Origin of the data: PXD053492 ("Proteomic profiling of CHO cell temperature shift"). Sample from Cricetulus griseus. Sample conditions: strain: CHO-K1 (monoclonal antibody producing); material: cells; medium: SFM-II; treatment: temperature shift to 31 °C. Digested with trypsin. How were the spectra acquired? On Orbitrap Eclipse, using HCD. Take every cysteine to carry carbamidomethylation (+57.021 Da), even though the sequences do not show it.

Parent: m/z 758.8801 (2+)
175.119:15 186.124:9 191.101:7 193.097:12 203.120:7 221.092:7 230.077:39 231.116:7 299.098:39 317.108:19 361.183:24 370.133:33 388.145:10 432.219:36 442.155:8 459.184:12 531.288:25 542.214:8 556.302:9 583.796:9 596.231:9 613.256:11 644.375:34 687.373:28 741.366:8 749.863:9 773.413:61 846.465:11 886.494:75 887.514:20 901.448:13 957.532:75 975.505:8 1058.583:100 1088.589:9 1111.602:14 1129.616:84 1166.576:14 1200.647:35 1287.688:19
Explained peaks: 175.119: y1, 361.183: y3, 432.219: y4, 531.288: y5, 644.375: y6, 773.413: y7, 886.494: y8, 957.532: y9, 1058.583: y10, 1129.616: y11, 1200.647: y12, 1287.688: y13, 230.077: b2, 317.108: b3, 388.145: b4, 459.184: b5, 1111.602: y11-H2O, 556.302: y11-H2O^2, 299.098: b3-H2O, 370.133: b4-H2O, 442.155: b5-NH3, 542.214: b6-H2O, 613.256: b7-H2O
What it could be:
1) DNSAATALELVAGER, very strong
Mods: none
Precursor error: -4.8 ppm
Share of listed intensity explained: 81%
Backbone bonds with an ion: 12 of 14
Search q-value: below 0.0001
Taxon: Cricetulus griseus
Order not shown by the fragments: D1-N2, G13-E14